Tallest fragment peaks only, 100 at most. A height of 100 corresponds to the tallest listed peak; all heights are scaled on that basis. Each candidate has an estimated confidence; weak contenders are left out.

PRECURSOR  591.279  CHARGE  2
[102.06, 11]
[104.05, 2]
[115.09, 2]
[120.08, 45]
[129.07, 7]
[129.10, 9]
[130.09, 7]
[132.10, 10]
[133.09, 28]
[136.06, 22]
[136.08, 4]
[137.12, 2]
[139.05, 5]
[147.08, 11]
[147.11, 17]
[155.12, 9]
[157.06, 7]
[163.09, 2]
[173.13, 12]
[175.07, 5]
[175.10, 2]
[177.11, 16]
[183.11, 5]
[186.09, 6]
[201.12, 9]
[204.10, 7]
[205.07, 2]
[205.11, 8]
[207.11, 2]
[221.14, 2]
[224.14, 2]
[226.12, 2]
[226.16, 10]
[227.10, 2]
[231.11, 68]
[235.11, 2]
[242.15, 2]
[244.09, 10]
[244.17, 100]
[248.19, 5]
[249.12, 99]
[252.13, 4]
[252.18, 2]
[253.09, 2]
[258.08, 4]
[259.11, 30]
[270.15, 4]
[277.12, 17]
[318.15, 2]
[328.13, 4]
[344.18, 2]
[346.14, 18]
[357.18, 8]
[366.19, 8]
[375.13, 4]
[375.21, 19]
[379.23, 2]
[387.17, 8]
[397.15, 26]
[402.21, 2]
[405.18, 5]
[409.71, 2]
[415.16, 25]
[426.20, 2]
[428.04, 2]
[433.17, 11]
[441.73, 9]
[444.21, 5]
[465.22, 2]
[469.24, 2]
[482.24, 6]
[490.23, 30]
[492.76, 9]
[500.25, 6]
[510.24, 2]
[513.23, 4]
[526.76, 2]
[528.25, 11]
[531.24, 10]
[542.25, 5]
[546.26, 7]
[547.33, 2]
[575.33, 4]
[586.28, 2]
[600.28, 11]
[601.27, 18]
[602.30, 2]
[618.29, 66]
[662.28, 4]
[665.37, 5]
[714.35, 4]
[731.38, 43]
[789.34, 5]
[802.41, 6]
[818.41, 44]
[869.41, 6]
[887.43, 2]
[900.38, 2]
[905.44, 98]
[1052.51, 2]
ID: EFSSLQDMPK (confident, 99%)
Theoretical neutral mass: 1180.5434 Da | Protein match: Cell cycle and apoptosis regulator protein 2 (CCAR2, Q8N163) | Position in protein: 684-693 | Species: Homo sapiens | Order not fixed by the main ion series: none
Labelled peaks: 244.17 = y2 | 249.12 = a2 | 905.44 = y8 | 618.29 = y5 | 120.08 = immonium F | 818.41 = y7 | 731.38 = y6 | 259.11 = b2-H2O | 490.23 = y4 | 375.21 = y3 | 601.27 = y5-NH3 | 346.14 = b3-H2O | 277.12 = b2 | 147.11 = y1 | 173.13 = internal-SL-CO | 102.06 = a1 | 433.17 = b4-H2O | 600.28 = y5-H2O | 147.08 = internal-SS-CO | 244.09 = internal-QD | 226.16 = y2-H2O | 129.10 = y1-H2O | 201.12 = internal-SL | 357.18 = internal-LQD | 366.19 = y6++ | 157.06 = internal-SS-H2O | 546.26 = b5-H2O | 130.09 = y1-NH3 | 175.07 = internal-SS | 789.34 = b7-H2O | 444.21 = internal-SLQD | 183.11 = internal-SL-H2O | 375.13 = internal-QDM | 714.35 = y6-NH3 | 235.11 = internal-FS | 1052.51 = y9 | 242.15 = internal-LQ | 207.11 = internal-FS-CO | 409.71 = y7++ | 887.43 = y8-H2O | 104.05 = immonium M | 526.76 = y9++

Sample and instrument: Sample source (organism): Homo sapiens. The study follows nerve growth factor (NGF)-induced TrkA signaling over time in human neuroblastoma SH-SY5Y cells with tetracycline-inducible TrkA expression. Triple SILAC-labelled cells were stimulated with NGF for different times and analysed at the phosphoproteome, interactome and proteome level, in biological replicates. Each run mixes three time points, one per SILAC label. Sample conditions: strain: SH-SY5Y; material: cells; genotype: tetracycline-inducible TrkA expression, induced; treatment: NGF with and without cycloheximide, unstimulated control (SILAC mix); method: Q Exactive, triple SILAC labelling; extract: phosphopeptides, SCX fractionation and TiO2 enrichment; silac time points: 0 min, 120 min, 120 min with cycloheximide; fraction: SCX S01. The peptide ions were fragmented by HCD.